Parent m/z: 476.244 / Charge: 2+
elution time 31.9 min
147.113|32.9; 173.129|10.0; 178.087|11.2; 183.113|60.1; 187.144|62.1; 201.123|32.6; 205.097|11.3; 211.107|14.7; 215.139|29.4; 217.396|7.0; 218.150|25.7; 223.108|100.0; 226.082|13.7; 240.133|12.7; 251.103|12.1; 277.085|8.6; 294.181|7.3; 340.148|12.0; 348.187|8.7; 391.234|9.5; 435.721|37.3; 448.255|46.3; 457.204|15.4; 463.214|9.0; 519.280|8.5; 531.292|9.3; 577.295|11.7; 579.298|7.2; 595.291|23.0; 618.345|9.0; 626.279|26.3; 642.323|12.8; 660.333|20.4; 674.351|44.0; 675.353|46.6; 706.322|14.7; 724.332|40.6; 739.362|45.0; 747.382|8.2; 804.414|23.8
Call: FGEVEGVSK, 0.90
Modifications: none | Molecular formula: C42H66N10O15 | Calculated mass: 950.4709 Da | Bonds covered: 5 of 8 | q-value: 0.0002 | From protein: Cytidine and dCMP deaminase domain-containing protein 1 (CDADC1, G3N203) | Location: 461-469 | Observed mass: 950.473 Da
Annotated peaks: y1 (147.113), b2 (205.097), y5 (519.280), y6 (618.345), y7 (747.382), y8 (804.414)

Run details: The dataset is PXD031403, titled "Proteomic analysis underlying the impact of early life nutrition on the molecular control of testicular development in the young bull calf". The sample under study is from Bos taurus. Experimental condition: material: testes parenchyma. Digestion: trypsin. The spectra come from Q Exactive, and fragmentation was by HCD.